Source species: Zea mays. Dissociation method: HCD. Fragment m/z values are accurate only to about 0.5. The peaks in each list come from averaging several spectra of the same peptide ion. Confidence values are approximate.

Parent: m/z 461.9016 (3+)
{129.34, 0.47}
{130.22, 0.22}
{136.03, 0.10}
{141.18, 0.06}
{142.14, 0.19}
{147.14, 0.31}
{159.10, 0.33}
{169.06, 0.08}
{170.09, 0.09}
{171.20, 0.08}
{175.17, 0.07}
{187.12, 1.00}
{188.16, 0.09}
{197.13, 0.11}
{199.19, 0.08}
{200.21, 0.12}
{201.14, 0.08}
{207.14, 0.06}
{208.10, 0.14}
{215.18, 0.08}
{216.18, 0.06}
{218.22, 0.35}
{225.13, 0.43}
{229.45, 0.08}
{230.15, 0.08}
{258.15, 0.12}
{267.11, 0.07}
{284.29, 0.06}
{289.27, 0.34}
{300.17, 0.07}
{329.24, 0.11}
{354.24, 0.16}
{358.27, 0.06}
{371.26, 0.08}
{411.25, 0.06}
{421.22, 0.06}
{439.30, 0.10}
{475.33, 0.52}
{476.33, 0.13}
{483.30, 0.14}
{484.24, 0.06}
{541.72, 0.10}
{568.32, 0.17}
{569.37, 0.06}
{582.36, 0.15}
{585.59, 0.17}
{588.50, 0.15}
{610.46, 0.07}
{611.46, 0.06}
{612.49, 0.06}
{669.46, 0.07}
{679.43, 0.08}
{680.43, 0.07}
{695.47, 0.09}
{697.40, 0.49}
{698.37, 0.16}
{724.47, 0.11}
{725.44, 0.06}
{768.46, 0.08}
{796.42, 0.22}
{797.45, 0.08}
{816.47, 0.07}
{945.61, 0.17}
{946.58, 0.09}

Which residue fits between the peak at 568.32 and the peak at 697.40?
Gap 129.08: glutamate (E), residue mass 129.04.

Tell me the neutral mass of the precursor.
Subtract 1.00728 from the m/z and multiply the result by 3: 1382.683 Da.

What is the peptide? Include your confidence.
DVSHEEVIWAAK 0.99

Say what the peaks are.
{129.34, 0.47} n/a
{130.22, 0.22} n/a
{136.03, 0.10} n/a
{141.18, 0.06} n/a
{142.14, 0.19} n/a
{147.14, 0.31} y1+
{159.10, 0.33} immonium W
{169.06, 0.08} n/a
{170.09, 0.09} n/a
{171.20, 0.08} n/a
{175.17, 0.07} n/a
{187.12, 1.00} a2+
{188.16, 0.09} n/a
{197.13, 0.11} b2-H2O+
{199.19, 0.08} n/a
{200.21, 0.12} y2-H2O+
{201.14, 0.08} n/a
{207.14, 0.06} n/a
{208.10, 0.14} n/a
{215.18, 0.08} b2+
{216.18, 0.06} n/a
{218.22, 0.35} y2+
{225.13, 0.43} n/a
{229.45, 0.08} n/a
{230.15, 0.08} n/a
{258.15, 0.12} n/a
{267.11, 0.07} n/a
{284.29, 0.06} b3-H2O+
{289.27, 0.34} y3+
{300.17, 0.07} n/a
{329.24, 0.11} n/a
{354.24, 0.16} n/a
{358.27, 0.06} n/a
{371.26, 0.08} n/a
{411.25, 0.06} a4+
{421.22, 0.06} b4-H2O+
{439.30, 0.10} b4+
{475.33, 0.52} y4+
{476.33, 0.13} y4+ isotope
{483.30, 0.14} n/a
{484.24, 0.06} n/a
{541.72, 0.10} y9++
{568.32, 0.17} b5+
{569.37, 0.06} b5+ isotope
{582.36, 0.15} n/a
{585.59, 0.17} y10++
{588.50, 0.15} y5+
{610.46, 0.07} b11-H2O++
{611.46, 0.06} n/a
{612.49, 0.06} n/a
{669.46, 0.07} n/a
{679.43, 0.08} b6-H2O+
{680.43, 0.07} n/a
{695.47, 0.09} n/a
{697.40, 0.49} b6+
{698.37, 0.16} b6+ isotope
{724.47, 0.11} n/a
{725.44, 0.06} n/a
{768.46, 0.08} n/a
{796.42, 0.22} b7+
{797.45, 0.08} b7+ isotope
{816.47, 0.07} y7+
{945.61, 0.17} y8+
{946.58, 0.09} y8+ isotope

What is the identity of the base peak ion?
m/z 187.12 is due to a2+, that is, the first 2 residues (DV), charge 1+, minus CO.